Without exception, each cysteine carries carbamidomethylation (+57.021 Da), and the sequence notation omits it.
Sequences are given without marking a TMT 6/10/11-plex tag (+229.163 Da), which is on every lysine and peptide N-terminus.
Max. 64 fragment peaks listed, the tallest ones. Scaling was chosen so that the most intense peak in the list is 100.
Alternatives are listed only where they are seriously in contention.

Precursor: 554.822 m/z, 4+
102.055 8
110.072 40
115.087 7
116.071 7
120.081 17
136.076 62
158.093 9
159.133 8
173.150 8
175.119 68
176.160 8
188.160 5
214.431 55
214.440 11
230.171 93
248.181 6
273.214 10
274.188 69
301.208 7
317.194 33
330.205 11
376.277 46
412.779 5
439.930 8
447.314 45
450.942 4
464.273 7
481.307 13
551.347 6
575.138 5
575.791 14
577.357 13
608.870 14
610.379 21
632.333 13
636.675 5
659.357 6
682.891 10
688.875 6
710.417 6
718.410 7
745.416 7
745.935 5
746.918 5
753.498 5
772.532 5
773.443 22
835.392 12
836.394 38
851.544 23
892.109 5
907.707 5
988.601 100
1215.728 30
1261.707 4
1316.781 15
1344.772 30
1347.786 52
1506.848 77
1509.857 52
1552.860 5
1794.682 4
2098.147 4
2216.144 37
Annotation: 376.28 (y1), 447.31 (y2), 610.38 (y3), 773.44 (y4), 851.54 (b3), 988.60 (b4), 330.21 (b4+++), 551.35 (b5++), 1215.73 (b6), 1344.77 (b7), 1316.78 (a7), 102.06 (imm E), 110.07 (imm H), 136.08 (imm Y), 230.17 (intact tag)
Leading candidate: TYKHINEVYYAK
Posterior probability: 99%
Modifications: only the fixed ones
Calculated monoisotopic mass: 2215.2610 Da
Bonds covered: 9 of 11
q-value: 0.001

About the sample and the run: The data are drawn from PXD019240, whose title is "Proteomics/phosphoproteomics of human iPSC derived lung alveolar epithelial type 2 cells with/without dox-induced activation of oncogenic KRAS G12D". In terms of species, the sample is from Homo sapiens. Recorded for this sample: strain: iPSC line with NKX2-1 GFP and SFTPC tdTomato reporters; material: iPSC-derived alveolar epithelial type 2 cells; genotype: doxycycline-inducible KRAS G12D in AAVS1; extract: whole proteome; tmt mix: doxycycline vs vehicle. Proteins were digested with trypsin. Instrument for these spectra: Q Exactive HF-X. Peaks come from MaxQuant's processed lists, in which most multiply charged fragments are given as 1+.